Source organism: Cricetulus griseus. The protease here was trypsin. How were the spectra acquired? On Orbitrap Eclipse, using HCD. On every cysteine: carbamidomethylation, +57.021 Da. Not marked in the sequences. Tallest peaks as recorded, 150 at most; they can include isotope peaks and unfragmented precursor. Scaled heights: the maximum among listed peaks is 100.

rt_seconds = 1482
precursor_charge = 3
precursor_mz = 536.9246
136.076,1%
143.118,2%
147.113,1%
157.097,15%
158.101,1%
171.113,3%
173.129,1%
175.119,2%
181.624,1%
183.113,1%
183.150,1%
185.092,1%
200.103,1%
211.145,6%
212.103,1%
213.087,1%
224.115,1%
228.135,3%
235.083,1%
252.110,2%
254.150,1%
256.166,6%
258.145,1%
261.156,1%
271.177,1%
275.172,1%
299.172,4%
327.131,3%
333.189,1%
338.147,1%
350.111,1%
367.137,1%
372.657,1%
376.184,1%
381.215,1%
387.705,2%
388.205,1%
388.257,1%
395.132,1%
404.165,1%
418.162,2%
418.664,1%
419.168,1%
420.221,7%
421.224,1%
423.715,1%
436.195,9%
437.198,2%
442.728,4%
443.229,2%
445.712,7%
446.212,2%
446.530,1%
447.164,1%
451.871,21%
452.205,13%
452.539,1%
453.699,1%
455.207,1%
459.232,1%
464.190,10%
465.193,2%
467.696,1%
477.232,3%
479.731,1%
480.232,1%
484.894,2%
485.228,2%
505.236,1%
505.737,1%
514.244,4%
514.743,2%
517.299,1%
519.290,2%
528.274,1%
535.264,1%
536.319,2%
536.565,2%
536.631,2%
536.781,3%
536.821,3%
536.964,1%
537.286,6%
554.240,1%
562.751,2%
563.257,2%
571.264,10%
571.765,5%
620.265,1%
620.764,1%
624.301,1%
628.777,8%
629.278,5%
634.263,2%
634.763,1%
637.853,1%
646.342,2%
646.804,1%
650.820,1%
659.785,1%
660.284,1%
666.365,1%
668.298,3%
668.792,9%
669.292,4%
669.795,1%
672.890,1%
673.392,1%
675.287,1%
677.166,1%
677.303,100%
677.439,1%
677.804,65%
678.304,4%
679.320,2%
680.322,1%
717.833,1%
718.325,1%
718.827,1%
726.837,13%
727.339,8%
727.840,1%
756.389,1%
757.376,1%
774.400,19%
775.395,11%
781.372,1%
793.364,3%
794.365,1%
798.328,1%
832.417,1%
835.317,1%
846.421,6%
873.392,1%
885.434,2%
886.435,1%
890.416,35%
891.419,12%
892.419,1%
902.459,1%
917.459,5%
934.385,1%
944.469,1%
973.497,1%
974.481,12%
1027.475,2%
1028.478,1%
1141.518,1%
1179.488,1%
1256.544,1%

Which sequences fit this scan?
GVVPDNHPNCVSSAR (confident)

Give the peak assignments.
157.097 = b2, 158.101 = b2 M+1, 175.119 = y1, 185.092 = int(PD-CO), 212.103 = int(PN), 213.087 = int(PD), 224.115 = int(NH-CO), 252.110 = int(NH), 256.166 = b3, 327.131 = int(PDN), 333.189 = y3, 367.137 = int(DNH), 420.221 = y4, 421.224 = y4 M+1, 445.712 = y8++, 446.212 = y8++ M+1, 451.871 = y12+++, 452.205 = y12+++ M+1, 452.539 = y12+++ M+2, 464.190 = int(PDNH), 465.193 = int(PDNH) M+1, 484.894 = y13+++, 485.228 = y13+++ M+1, 505.236 = y9-H2O++, 505.737 = y9-H2O++ M+1, 514.244 = y9++, 514.743 = y9++ M+1, 519.290 = y5, 562.751 = y10-NH3++, 563.257 = y10-NH3++ M+1, 571.264 = y10++, 571.765 = y10++ M+1, 620.265 = y11-NH3++, 620.764 = y11-NH3++ M+1, 628.777 = y11++, 629.278 = y11++ M+1, 668.298 = y12-H2O++, 668.792 = y12-NH3++, 669.292 = y12-NH3++ M+1, 669.795 = y12-NH3++ M+2, 675.287 = int(PDNHPN), 677.303 = y12++, 677.804 = y12++ M+1, 678.304 = y12++ M+2, 679.320 = y6, 680.322 = y6 M+1, 717.833 = b14++, 718.325 = y13-NH3++, 718.827 = y13-NH3++ M+1, 726.837 = y13++, 727.339 = y13++ M+1, 727.840 = y13++ M+2, 793.364 = y7, 794.365 = y7 M+1, 873.392 = y8-NH3, 890.416 = y8, 891.419 = y8 M+1, 892.419 = y8 M+2, 1027.475 = y9, 1028.478 = y9 M+1, 1141.518 = y10, 1256.544 = y11
Probable second peptide in the scan: VGAAEEELQK [z=2] - 147.113 = y1, 228.135 = b3, 275.172 = y2, 299.172 = b4, 388.257 = y3, 517.299 = y4, 646.342 = y5, 846.421 = y7, 917.459 = y8, 974.481 = y9